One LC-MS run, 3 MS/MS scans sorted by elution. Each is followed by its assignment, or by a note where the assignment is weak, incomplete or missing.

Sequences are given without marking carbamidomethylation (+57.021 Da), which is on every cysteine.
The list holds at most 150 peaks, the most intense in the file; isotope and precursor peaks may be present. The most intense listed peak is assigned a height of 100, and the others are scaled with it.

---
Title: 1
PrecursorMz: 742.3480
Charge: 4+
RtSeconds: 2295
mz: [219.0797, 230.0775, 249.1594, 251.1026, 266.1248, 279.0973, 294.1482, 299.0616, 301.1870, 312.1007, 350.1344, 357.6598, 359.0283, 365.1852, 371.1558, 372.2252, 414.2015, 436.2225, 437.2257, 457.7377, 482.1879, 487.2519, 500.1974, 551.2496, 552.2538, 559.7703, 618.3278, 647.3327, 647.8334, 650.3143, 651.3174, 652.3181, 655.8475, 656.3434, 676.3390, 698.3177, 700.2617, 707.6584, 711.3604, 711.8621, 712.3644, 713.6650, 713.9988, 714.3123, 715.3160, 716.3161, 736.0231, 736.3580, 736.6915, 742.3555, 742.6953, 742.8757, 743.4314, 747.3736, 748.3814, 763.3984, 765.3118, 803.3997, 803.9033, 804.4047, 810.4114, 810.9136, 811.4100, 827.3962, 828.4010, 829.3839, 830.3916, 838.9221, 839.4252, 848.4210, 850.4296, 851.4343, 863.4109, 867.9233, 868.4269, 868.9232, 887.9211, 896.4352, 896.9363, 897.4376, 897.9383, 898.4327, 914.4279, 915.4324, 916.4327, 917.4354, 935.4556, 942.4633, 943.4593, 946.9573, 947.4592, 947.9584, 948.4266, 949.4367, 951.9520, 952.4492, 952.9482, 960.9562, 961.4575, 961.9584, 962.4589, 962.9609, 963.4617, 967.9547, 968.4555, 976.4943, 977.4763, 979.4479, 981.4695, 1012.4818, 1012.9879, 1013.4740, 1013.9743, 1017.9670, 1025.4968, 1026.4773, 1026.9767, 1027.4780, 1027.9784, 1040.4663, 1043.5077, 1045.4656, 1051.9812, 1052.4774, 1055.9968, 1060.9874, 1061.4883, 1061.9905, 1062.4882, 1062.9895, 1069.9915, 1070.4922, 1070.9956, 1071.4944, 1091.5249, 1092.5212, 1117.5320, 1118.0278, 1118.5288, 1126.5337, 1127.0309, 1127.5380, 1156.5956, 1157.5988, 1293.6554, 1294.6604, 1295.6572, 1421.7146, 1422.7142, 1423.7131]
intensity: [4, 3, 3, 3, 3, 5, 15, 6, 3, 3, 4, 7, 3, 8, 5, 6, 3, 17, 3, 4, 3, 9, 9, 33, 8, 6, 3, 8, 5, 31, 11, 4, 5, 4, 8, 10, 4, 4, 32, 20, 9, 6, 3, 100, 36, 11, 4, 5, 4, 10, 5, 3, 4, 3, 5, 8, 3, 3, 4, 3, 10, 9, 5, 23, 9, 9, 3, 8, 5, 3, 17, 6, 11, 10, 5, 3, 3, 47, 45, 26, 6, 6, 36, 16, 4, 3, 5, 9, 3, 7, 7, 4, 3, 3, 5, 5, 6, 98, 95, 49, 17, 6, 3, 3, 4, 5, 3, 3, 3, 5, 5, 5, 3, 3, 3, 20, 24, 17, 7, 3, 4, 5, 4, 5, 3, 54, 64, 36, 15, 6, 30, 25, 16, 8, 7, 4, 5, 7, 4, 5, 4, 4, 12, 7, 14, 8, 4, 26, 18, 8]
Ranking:
#1 ADGSRVEGGITLHQPTGDEMSIYDAAM[+15.9949]K via the M+1 peak 0.99
Chemical formula: C123H197N35O46S2; Measured neutral mass: 2965.363 Da (M+1 peak); Order not shown by the fragments: A1-G9, P15-T16, M27-K28
Explained peaks:
internal MS: 219.0797
internal YD-CO: 251.1026
internal HQ: 266.1248
internal YD: 279.0973
y2: 294.1482
y3-CH4SO: 301.1870
internal YDA: 350.1344
y6 2+: 357.6598
y3: 365.1852
internal PTGD: 371.1558
y4-CH4SO: 372.2252
y7 2+: 414.2015
y4: 436.2225
y4 iso1: 437.2257
y5-CH4SO: 487.2519
internal PTGDE: 500.1974
y5: 551.2496
y5 iso1: 552.2538
b13 2+: 647.3327
b13 2+ iso1: 647.8334
y6-CH4SO: 650.3143
y6-CH4SO iso1: 651.3174
y6-CH4SO iso2: 652.3181
b14 2+: 711.3604
b14 2+ iso1: 711.8621
b14 2+ iso2: 712.3644
b21 3+: 713.6650
b21 3+ iso1: 713.9988
y6: 714.3123
y6 iso1: 715.3160
y6 iso2: 716.3161
y7-CH4SO: 763.3984
b16 2+: 810.4114
b16 2+ iso1: 810.9136
b16 2+ iso2: 811.4100
y7: 827.3962
y7 iso1: 828.4010
b9: 829.3839
b9 iso1: 830.3916
b17 2+: 838.9221
b17 2+ iso1: 839.4252
y8-CH4SO: 850.4296
y8-CH4SO iso1: 851.4343
b18-NH3 2+: 887.9211
b18 2+: 896.4352
b18 2+ iso1: 896.9363
b18 2+ iso2: 897.4376
b18 2+ iso3: 897.9383
y8: 914.4279
y8 iso1: 915.4324
y8 iso2: 916.4327
y8 iso3: 917.4354
b10: 942.4633
b10 iso1: 943.4593
b19-H2O 2+: 951.9520
b19-H2O 2+ iso1: 952.4492
b19-H2O 2+ iso2: 952.9482
b19 2+: 960.9562
b19 2+ iso1: 961.4575
b19 2+ iso2: 961.9584
b19 2+ iso3: 962.4589
y9-CH4SO: 981.4695
b20-NH3 2+: 1017.9670
b11-H2O: 1025.4968
b20 2+: 1026.4773
b20 2+ iso1: 1026.9767
b20 2+ iso2: 1027.4780
b20 2+ iso3: 1027.9784
b11: 1043.5077
y9: 1045.4656
b21-H2O 2+: 1060.9874
b21-H2O 2+ iso1: 1061.4883
b21-H2O 2+ iso2: 1061.9905
b21-H2O 2+ iso3: 1062.4882
b21 2+: 1069.9915
b21 2+ iso1: 1070.4922
b21 2+ iso2: 1070.9956
b21 2+ iso3: 1071.4944
b22-H2O 2+: 1117.5320
b22-NH3 2+: 1118.0278
b22-NH3 2+ iso1: 1118.5288
b22 2+: 1126.5337
b22 2+ iso1: 1127.0309
b22 2+ iso2: 1127.5380
b12: 1156.5956
b12 iso1: 1157.5988
b13: 1293.6554
b13 iso1: 1294.6604
b13 iso2: 1295.6572
b14: 1421.7146
b14 iso1: 1422.7142
b14 iso2: 1423.7131

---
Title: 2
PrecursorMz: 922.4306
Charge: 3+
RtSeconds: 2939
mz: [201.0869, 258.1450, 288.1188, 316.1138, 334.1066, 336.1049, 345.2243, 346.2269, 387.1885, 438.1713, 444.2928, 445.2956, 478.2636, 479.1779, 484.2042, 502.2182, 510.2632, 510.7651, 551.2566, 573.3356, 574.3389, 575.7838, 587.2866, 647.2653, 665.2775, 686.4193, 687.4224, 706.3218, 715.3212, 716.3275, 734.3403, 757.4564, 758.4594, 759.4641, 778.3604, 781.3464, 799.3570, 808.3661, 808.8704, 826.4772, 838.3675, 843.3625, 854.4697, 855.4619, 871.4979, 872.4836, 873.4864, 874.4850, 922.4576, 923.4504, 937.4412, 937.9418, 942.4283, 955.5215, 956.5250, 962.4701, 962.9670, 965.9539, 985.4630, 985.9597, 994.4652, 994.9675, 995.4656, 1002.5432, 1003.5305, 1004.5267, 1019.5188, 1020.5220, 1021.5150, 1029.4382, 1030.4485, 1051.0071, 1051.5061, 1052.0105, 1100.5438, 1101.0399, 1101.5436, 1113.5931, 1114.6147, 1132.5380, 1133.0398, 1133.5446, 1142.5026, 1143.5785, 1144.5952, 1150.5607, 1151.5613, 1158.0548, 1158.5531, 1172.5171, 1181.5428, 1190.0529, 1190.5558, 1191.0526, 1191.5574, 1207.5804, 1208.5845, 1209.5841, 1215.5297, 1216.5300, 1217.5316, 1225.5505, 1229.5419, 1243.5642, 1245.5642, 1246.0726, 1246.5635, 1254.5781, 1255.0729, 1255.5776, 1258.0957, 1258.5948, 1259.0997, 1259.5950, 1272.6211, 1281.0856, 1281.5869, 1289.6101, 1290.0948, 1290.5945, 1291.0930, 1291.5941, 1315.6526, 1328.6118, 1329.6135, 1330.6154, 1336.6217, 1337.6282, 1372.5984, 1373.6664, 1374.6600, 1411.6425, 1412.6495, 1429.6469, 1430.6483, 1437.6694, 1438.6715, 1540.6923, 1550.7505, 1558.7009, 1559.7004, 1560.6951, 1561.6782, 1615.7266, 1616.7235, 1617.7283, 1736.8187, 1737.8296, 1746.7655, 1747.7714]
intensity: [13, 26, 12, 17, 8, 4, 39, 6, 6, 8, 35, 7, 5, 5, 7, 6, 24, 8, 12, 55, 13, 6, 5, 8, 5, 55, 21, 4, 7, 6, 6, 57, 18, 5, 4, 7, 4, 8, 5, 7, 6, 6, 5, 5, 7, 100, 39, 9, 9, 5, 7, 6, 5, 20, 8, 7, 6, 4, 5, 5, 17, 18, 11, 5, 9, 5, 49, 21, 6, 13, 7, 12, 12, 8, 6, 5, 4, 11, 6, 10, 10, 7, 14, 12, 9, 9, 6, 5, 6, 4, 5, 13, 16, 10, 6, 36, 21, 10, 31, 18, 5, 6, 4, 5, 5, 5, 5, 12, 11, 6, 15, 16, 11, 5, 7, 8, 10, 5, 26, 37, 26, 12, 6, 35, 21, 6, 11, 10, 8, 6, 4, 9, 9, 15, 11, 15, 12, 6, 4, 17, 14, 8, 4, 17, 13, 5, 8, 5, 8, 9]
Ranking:
#1 SVAEDYLGGHGEITEGMM[+15.9949]N[+0.9840]AIEVGIR 0.99
Chemical formula: C116H185N31O43S2; Precursor error: +0.6 ppm; Measured neutral mass: 2764.270 Da; Order not shown by the fragments: S1-V2, G11-E12, G24-R26
Explained peaks:
internal AE: 201.0869
b3: 258.1450
internal TEG: 288.1188
internal AED: 316.1138
internal M[+15.9949]N[+0.9840]A: 334.1066
internal GMM[+15.9949]: 336.1049
y3: 345.2243
y3 iso1: 346.2269
b4: 387.1885
y4: 444.2928
y4 iso1: 445.2956
y9-CH4SO 2+: 478.2636
internal AEDY: 479.1779
b5-H2O: 484.2042
b5: 502.2182
y9 2+: 510.2632
y9 2+ iso1: 510.7651
y5: 573.3356
y5 iso1: 574.3389
y10 2+: 575.7838
b6-H2O: 647.2653
b6: 665.2775
y6: 686.4193
y6 iso1: 687.4224
b14-H2O 2+: 706.3218
y7: 757.4564
y7 iso1: 758.4594
y7 iso2: 759.4641
b7: 778.3604
b16-H2O 2+: 799.3570
b16 2+: 808.3661
b16 2+ iso1: 808.8704
y8-H2O: 854.4697
y8-NH3: 855.4619
y8: 872.4836
y8 iso1: 873.4864
y8 iso2: 874.4850
y17 2+: 937.4412
y17 2+ iso1: 937.9418
y9-CH4SO: 955.5215
y9-CH4SO iso1: 956.5250
y19-CH4SO 2+: 962.4701
y19-CH4SO 2+ iso1: 962.9670
y18 2+: 965.9539
y19-H2O 2+: 985.4630
y19-H2O 2+ iso1: 985.9597
y19 2+: 994.4652
y19 2+ iso1: 994.9675
y19 2+ iso2: 995.4656
y9: 1019.5188
y9 iso1: 1020.5220
y20 2+: 1051.0071
y20 2+ iso1: 1051.5061
y20 2+ iso2: 1052.0105
y21-CH4SO 2+: 1100.5438
y21-CH4SO 2+ iso1: 1101.0399
y21-CH4SO 2+ iso2: 1101.5436
y21 2+: 1132.5380
y21 2+ iso1: 1133.0398
y21 2+ iso2: 1133.5446
y11-CH4SO: 1143.5785
y10: 1150.5607
y10 iso1: 1151.5613
y22-CH4SO 2+: 1158.0548
y22-CH4SO 2+ iso1: 1158.5531
y22-NH3 2+: 1181.5428
y22 2+: 1190.0529
y22 2+ iso1: 1190.5558
y22 2+ iso2: 1191.0526
y22 2+ iso3: 1191.5574
y11: 1207.5804
y11 iso1: 1208.5845
y11 iso2: 1209.5841
b12: 1215.5297
b12 iso1: 1216.5300
b12 iso2: 1217.5316
y23-H2O 2+: 1245.5642
y23-H2O 2+ iso1: 1246.0726
y23-H2O 2+ iso2: 1246.5635
y23 2+: 1254.5781
y23 2+ iso1: 1255.0729
y23 2+ iso2: 1255.5776
y24-CH4SO 2+: 1258.0957
y24-CH4SO 2+ iso1: 1258.5948
y24-CH4SO 2+ iso2: 1259.0997
y24-CH4SO 2+ iso3: 1259.5950
y12-CH4SO: 1272.6211
y24-H2O 2+: 1281.0856
y24-H2O 2+ iso1: 1281.5869
y24 2+: 1290.0948
y24 2+ iso1: 1290.5945
y24 2+ iso2: 1291.0930
y24 2+ iso3: 1291.5941
b13: 1328.6118
b13 iso1: 1329.6135
b13 iso2: 1330.6154
y12: 1336.6217
y12 iso1: 1337.6282
y13-CH4SO: 1373.6664
y13-CH4SO iso1: 1374.6600
b14-H2O: 1411.6425
b14-H2O iso1: 1412.6495
b14: 1429.6469
b14 iso1: 1430.6483
y13: 1437.6694
y13 iso1: 1438.6715
b15-H2O: 1540.6923
y14: 1550.7505
b15: 1558.7009
b15 iso1: 1559.7004
b15 iso2: 1560.6951
b16: 1615.7266
b16 iso1: 1616.7235
b16 iso2: 1617.7283
y16: 1736.8187
y16 iso1: 1737.8296
b17: 1746.7655
b17 iso1: 1747.7714

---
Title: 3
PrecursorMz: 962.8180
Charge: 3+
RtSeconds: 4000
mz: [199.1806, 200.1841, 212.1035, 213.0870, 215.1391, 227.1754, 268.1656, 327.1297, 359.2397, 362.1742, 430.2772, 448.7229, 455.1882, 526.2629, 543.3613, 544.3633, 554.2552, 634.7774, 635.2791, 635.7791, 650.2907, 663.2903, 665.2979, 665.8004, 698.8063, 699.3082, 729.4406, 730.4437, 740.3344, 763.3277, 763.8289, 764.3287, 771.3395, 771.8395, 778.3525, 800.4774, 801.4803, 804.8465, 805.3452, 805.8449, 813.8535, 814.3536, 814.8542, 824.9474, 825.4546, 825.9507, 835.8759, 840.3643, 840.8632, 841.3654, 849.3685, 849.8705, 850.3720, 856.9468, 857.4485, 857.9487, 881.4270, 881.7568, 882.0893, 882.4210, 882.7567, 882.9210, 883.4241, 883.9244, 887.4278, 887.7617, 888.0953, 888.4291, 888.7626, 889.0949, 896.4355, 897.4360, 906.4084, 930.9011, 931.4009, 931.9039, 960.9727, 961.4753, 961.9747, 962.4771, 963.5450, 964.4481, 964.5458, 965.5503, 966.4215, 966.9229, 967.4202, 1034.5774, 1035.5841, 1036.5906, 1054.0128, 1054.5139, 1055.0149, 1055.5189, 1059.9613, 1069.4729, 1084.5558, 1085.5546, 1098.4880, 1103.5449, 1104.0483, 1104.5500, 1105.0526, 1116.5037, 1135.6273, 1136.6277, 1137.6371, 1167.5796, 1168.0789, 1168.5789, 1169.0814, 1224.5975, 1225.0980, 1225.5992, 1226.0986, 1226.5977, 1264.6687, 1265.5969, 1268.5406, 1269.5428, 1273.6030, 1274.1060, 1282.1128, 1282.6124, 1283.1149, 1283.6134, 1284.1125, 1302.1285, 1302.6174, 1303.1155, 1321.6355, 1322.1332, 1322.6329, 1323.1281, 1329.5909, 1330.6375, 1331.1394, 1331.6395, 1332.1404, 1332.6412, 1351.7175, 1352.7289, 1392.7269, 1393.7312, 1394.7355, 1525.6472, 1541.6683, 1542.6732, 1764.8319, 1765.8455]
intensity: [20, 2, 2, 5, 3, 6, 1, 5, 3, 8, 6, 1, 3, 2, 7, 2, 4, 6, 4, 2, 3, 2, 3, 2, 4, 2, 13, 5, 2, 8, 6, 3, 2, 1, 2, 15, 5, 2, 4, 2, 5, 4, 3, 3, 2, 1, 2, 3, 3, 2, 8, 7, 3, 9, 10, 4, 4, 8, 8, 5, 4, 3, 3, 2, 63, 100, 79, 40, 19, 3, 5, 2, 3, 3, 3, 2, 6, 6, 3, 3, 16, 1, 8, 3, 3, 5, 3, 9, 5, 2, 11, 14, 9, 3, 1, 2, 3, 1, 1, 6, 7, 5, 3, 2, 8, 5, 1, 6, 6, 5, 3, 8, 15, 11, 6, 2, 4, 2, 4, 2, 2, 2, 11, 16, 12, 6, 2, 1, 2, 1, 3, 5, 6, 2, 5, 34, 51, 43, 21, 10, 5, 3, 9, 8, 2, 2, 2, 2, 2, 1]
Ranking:
#1 LIPN[+0.9840]NQVWRPCDGAETAYAWLAALR 0.75
#2 LIPNN[+0.9840]QVWRPCDGAETAYAWLAALR 0.25
The site of the modification is ambiguous.
Measured neutral mass: 2885.432 Da
Explained peaks for the first candidate:
a2: 199.1806
a2 iso1: 200.1841
internal PN[+0.9840]: 213.0870
b2: 227.1754
internal PN[+0.9840]N: 327.1297
y3: 359.2397
y4: 430.2772
internal PN[+0.9840]NQ: 455.1882
y5: 543.3613
y5 iso1: 544.3633
internal PN[+0.9840]NQV: 554.2552
y6: 729.4406
y6 iso1: 730.4437
internal PN[+0.9840]NQVW: 740.3344
y7: 800.4774
y7 iso1: 801.4803
y23 3+: 887.4278
y23 3+ iso1: 887.7617
y23 3+ iso2: 888.0953
y23 3+ iso3: 888.4291
y17 2+: 960.9727
y17 2+ iso1: 961.4753
y17 2+ iso2: 961.9747
y17 2+ iso3: 962.4771
y9: 1034.5774
y9 iso1: 1035.5841
y9 iso2: 1036.5906
y18 2+: 1054.0128
y18 2+ iso1: 1054.5139
y18 2+ iso2: 1055.0149
y18 2+ iso3: 1055.5189
y19 2+: 1103.5449
y19 2+ iso1: 1104.0483
y19 2+ iso2: 1104.5500
y19 2+ iso3: 1105.0526
y10: 1135.6273
y10 iso1: 1136.6277
y10 iso2: 1137.6371
y20 2+: 1167.5796
y20 2+ iso1: 1168.0789
y20 2+ iso2: 1168.5789
y20 2+ iso3: 1169.0814
y21 2+: 1224.5975
y21 2+ iso1: 1225.0980
y21 2+ iso2: 1225.5992
y21 2+ iso3: 1226.0986
y11: 1264.6687
y22-NH3 2+: 1273.6030
y22-NH3 2+ iso1: 1274.1060
y22 2+: 1282.1128
y22 2+ iso1: 1282.6124
y22 2+ iso2: 1283.1149
y22 2+ iso3: 1283.6134
y23-H2O 2+: 1321.6355
y23-H2O 2+ iso1: 1322.1332
y23-H2O 2+ iso2: 1322.6329
y23-H2O 2+ iso3: 1323.1281
y23 2+: 1330.6375
y23 2+ iso1: 1331.1394
y23 2+ iso2: 1331.6395
y23 2+ iso3: 1332.1404
y13: 1392.7269
y13 iso1: 1393.7312
y13 iso2: 1394.7355
y16: 1764.8319
y16 iso1: 1765.8455

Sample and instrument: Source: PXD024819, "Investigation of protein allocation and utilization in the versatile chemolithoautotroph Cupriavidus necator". The sample originates from Cupriavidus necator H16. Peptides were generated by digestion with trypsin. Peptides were fragmented with HCD and the spectra were recorded on Q Exactive HF.